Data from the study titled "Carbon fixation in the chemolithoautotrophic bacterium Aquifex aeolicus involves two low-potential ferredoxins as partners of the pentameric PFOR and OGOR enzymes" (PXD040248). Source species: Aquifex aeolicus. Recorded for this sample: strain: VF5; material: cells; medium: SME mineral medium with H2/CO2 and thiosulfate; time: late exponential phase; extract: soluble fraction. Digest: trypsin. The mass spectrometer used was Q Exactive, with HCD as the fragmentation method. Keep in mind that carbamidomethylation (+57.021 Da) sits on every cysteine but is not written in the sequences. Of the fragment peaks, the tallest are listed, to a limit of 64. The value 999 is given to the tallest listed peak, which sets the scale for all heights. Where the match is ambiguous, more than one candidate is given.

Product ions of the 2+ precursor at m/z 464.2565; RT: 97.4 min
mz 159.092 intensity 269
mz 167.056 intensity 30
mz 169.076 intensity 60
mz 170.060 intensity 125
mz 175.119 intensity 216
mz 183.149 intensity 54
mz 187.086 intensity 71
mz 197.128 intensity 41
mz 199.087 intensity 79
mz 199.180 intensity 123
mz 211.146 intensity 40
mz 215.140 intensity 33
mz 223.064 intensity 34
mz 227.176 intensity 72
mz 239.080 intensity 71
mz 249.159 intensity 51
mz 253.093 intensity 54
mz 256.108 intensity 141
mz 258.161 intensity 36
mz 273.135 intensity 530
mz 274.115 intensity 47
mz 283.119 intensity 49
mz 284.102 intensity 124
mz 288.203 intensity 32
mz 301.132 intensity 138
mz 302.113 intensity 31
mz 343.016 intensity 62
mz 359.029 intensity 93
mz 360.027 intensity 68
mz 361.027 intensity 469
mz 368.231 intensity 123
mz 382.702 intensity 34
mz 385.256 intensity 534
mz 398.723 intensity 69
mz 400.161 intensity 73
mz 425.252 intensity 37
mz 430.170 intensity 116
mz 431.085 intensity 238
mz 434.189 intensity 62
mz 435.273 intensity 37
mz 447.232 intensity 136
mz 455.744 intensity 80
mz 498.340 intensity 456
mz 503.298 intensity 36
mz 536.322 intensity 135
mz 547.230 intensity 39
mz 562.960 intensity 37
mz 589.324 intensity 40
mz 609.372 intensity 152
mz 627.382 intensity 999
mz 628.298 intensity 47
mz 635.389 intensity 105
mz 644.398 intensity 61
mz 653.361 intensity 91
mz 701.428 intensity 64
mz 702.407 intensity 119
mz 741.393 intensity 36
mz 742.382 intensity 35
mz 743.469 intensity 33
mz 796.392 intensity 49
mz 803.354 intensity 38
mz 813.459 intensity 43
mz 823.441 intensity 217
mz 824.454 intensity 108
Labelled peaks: y5 (627.382), y3 (385.256), a2 (273.135), y4 (498.340), W immonium (159.092), y1 (175.119), y5-H2O (609.372), b2 (301.132), b2-NH3 (284.102), y3-NH3 (368.231), b3 (430.170), prec-NH3²⁺ (455.744), y6-NH3²⁺ (398.723), int. IP-CO (183.149), b2-H2O (283.119), y6 (813.459), int. IP (211.146), y2 (288.203)
Sequence: NWEIPLR 99%
Modified residues: none
Calculated monoisotopic mass: 926.4974 Da
Precursor mass error: +1.1 ppm
Matched intensity: 52%
Cleavages seen: 6 of 6
Organism: Aquifex aeolicus
Observed mass: 926.498 Da